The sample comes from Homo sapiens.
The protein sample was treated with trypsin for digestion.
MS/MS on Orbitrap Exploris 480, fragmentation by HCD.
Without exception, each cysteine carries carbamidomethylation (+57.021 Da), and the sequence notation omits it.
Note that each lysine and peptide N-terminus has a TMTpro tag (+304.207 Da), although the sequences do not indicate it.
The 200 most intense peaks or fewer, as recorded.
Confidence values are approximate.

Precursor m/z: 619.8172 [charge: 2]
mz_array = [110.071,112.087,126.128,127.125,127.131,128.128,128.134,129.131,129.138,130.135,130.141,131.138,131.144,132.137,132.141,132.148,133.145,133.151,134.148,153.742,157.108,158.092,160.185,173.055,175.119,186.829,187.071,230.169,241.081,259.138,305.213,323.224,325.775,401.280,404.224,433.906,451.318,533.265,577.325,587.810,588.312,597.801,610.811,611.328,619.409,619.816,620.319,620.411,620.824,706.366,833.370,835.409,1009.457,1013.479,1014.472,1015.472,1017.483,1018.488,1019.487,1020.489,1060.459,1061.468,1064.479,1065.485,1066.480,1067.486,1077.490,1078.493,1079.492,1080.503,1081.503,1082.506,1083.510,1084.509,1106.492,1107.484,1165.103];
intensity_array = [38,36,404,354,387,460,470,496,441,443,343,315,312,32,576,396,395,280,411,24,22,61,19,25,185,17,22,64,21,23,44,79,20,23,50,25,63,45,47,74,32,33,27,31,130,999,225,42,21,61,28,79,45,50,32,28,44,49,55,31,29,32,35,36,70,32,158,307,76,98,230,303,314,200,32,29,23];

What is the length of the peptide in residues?
Its length is 8 residues.

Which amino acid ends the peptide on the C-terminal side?
R, arginine.

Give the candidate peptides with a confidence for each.
TGNEEQTR
How sure: confident, 98%
Also possible: none

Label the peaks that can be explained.
112.087 = imm(R-NH3), 126.128 = reporter, 127.125 = reporter, 127.131 = reporter, 128.128 = reporter, 128.134 = reporter, 129.131 = reporter, 129.138 = reporter, 130.135 = reporter, 130.141 = reporter, 131.138 = reporter, 131.144 = reporter, 132.137 = reporter, 132.141 = reporter, 132.148 = reporter, 133.145 = reporter, 133.151 = reporter, 134.148 = reporter, 157.108 = y_1-H2O+, 158.092 = y_1-NH3+, 175.119 = y_1+, 259.138 = y_2-NH3+, 305.213 = whole tag, 404.224 = y_3+, 533.265 = y_4+, 577.325 = b_3+, 610.811 = parent-H2O++, 619.816 = parent++, 620.319 = parent++ iso1, 620.824 = parent++ iso2, 706.366 = b_4+, 833.370 = y_7+, 835.409 = b_5+

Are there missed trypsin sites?
Count: 0.

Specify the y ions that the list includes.
y1, y3, y4 and y7.